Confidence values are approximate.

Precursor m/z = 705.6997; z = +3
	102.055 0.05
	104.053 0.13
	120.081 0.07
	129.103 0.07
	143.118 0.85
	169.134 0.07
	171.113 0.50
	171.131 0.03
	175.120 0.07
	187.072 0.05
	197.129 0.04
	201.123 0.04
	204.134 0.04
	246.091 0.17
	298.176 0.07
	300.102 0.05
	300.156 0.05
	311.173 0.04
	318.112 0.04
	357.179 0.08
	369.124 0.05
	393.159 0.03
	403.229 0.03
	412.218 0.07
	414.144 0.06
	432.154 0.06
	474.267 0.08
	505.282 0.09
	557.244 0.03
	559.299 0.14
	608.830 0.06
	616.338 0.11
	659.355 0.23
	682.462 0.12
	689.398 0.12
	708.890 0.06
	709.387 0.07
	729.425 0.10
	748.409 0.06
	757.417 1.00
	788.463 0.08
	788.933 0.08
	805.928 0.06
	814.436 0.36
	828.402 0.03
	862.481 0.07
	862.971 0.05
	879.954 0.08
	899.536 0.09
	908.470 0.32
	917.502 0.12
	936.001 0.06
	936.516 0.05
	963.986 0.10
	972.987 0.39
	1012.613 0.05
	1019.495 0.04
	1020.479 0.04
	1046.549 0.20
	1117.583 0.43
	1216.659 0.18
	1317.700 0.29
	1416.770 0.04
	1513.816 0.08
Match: AVEGMNPVTVAEEVSKAVER (99%)
Modified residues: none
Formula: C89H151N25O32S
Calculated monoisotopic mass: 2114.0678 Da
Intensity explained: 84%
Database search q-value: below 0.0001
Protein: Pyruvate dehydrogenase E1 component subunit alpha (pdhA, F0REB7)
Position in protein: 206-225
Species: Cellulophaga lytica
Neutral mass: 2114.077 Da
Explained peaks: {"y(1)": 175.120, "y(3)": 403.229, "y(4)": 474.267, "y(6)": 689.398, "y(7)": 788.463, "y(8)": 917.502, "y(9)": 1046.549, "y(10)": 1117.583, "y(10)^2": 559.299, "y(11)": 1216.659, "y(11)^2": 608.830, "y(12)": 1317.700, "y(12)^2": 659.355, "y(13)": 1416.770, "y(13)^2": 708.890, "y(14)": 1513.816, "y(14)^2": 757.417, "y(15)^2": 814.436, "y(16)^2": 879.954, "y(17)^2": 908.470, "y(18)^2": 972.987, "b(2)": 171.113, "b(3)": 300.156, "b(4)": 357.179, "y(14)-18^2": 748.409, "y(15)-17^2": 805.928, "y(18)-18^2": 963.986, "a(2)": 143.118, "internal-PV-28": 169.134, "internal-EG": 187.072, "internal-PV": 197.129, "internal-VT": 201.123, "internal-MN": 246.091, "internal-PVT": 298.176, "internal-EGM-18": 300.102, "internal-NPV": 311.173, "internal-EGM": 318.112, "internal-NPVT": 412.218, "internal-EGMN": 432.154, "immonium E": 102.055, "immonium M": 104.053, "y(13)^2 M+1": 709.387}

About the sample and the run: The study covers Cellulophaga lytica and Pseudosulfitobacter pseudonitzschiae. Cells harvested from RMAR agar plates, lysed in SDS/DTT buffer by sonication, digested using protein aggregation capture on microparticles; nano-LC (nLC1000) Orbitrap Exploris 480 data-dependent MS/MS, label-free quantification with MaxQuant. The sample: material: cells from agar colonies; medium: RMAR agar (1.2% agar). Peptides were generated by digestion with trypsin. Fragment spectra were generated by HCD and measured on Orbitrap Exploris 480.